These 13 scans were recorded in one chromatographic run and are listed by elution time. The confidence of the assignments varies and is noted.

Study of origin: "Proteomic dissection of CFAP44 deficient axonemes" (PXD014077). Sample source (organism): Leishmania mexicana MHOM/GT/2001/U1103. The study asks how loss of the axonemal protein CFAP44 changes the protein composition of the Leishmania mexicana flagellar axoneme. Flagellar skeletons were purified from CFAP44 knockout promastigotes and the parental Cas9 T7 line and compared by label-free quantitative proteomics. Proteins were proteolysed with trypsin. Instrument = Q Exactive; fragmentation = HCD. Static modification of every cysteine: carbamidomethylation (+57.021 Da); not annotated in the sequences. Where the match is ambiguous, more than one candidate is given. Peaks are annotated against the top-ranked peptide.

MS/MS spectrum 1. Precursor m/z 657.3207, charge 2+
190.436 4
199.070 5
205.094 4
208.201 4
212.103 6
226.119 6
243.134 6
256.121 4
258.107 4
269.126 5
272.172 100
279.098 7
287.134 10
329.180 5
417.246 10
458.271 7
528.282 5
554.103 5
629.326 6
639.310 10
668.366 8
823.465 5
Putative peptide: unassigned

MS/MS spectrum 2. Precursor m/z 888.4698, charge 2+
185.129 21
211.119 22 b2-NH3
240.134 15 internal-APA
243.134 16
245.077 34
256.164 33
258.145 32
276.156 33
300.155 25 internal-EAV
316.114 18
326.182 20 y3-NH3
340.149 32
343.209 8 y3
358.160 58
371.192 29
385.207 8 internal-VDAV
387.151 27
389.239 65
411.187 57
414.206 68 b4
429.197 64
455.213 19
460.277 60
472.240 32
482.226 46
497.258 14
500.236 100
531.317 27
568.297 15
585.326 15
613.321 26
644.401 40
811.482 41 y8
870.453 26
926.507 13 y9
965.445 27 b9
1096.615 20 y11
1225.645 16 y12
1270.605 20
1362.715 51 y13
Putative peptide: ARADHEAVDAVLNAPAR
Confidence: strong
Explained intensity: 26%; Cleavages seen: 6 of 16

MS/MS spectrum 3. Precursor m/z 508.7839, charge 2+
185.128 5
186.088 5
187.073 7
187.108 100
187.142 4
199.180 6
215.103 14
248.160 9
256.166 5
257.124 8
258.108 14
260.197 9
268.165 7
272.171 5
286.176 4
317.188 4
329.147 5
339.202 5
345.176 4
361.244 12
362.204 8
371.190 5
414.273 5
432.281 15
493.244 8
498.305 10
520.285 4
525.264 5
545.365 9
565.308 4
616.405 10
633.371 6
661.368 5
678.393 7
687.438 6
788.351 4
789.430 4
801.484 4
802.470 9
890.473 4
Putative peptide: no reliable match

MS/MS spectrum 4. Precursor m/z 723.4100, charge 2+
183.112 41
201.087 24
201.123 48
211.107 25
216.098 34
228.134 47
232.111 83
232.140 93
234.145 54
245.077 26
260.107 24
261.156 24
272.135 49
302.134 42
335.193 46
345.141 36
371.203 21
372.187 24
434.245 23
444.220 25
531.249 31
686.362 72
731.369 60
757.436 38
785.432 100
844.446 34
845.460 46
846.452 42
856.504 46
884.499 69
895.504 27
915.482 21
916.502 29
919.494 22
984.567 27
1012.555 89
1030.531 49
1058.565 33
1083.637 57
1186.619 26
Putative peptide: unidentified

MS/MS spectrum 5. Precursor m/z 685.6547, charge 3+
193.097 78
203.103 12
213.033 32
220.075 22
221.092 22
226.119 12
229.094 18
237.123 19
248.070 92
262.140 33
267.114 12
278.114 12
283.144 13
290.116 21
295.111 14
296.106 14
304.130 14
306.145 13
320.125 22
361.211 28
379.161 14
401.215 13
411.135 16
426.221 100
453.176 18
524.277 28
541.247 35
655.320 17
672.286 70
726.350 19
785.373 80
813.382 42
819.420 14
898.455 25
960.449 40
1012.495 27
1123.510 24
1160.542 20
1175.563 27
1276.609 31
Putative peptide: not identified

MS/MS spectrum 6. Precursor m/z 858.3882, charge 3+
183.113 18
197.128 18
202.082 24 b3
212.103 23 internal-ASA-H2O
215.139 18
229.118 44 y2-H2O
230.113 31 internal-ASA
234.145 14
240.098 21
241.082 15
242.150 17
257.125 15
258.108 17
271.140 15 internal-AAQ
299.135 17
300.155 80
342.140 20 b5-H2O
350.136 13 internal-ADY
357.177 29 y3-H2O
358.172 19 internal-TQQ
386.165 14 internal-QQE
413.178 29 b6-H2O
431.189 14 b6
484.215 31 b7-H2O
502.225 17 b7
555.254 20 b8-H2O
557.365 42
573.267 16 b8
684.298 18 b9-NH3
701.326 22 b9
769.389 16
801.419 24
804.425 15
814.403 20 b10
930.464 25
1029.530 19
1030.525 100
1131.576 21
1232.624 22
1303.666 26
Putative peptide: SGGASAAAQITSGSMNADYAASTQQEV
Confidence: weak

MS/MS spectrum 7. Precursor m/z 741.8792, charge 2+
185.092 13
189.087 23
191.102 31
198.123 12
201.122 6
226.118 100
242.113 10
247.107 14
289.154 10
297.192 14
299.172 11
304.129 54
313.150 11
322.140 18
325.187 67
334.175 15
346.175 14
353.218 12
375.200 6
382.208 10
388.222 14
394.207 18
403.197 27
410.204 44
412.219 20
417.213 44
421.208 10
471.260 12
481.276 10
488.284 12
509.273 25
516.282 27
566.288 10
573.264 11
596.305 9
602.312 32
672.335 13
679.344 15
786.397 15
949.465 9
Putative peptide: no reliable match

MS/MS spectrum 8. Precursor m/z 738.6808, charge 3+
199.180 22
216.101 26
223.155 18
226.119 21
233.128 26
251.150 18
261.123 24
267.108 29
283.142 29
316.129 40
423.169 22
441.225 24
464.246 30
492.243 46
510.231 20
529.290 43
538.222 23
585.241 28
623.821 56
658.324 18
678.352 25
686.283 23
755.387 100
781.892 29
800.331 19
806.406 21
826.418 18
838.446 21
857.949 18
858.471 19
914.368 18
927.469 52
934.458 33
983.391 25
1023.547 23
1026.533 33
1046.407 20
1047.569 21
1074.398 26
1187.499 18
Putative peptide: unassigned

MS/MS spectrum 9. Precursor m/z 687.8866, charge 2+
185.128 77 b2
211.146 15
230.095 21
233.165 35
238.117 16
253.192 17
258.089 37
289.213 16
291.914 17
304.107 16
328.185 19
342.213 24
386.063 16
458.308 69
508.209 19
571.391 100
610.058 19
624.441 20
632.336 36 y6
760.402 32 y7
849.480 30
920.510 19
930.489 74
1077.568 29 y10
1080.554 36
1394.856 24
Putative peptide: LALFGLQASEAVR
Confidence: strong
Explained intensity: 21%; Cleavages seen: 4 of 12

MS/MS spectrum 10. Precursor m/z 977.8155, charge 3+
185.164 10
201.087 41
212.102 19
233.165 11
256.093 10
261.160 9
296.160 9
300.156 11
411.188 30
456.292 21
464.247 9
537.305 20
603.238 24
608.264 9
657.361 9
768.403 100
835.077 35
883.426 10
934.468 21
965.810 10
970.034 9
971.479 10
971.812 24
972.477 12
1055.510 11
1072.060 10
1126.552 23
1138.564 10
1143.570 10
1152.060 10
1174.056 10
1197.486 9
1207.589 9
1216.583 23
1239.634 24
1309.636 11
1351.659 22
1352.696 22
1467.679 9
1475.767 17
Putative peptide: unknown
Part of the spectrum fits: AAADGSQIIATADPTTFFR [z=2] - y6 at 768.403 | y7 at 883.426 | y9 at 1055.510 | y10 at 1126.552 | y11 at 1239.634

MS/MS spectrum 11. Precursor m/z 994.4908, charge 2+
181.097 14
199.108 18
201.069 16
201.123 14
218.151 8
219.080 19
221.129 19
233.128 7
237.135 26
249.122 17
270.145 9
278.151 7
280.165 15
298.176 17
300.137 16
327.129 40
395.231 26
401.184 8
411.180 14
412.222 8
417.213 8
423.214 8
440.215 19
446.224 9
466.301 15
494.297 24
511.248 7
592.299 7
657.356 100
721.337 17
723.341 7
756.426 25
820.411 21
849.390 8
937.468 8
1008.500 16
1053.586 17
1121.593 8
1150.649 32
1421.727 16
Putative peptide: not identified

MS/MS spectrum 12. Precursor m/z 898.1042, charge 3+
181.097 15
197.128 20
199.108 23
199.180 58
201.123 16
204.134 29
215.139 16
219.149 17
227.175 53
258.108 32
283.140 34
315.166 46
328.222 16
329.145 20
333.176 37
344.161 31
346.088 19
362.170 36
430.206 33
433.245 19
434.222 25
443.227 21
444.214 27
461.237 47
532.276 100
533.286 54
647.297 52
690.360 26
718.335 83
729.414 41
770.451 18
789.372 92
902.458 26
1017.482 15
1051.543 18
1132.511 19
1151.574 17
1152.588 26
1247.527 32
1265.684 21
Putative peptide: unassigned

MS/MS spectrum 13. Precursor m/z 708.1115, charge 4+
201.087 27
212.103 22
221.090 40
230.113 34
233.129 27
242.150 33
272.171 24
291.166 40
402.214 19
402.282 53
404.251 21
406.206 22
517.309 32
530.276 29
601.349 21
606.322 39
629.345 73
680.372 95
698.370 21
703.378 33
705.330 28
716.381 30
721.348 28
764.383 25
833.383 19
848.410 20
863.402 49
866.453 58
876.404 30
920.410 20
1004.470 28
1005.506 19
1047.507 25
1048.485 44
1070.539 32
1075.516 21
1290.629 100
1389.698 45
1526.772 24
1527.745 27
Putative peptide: no confident match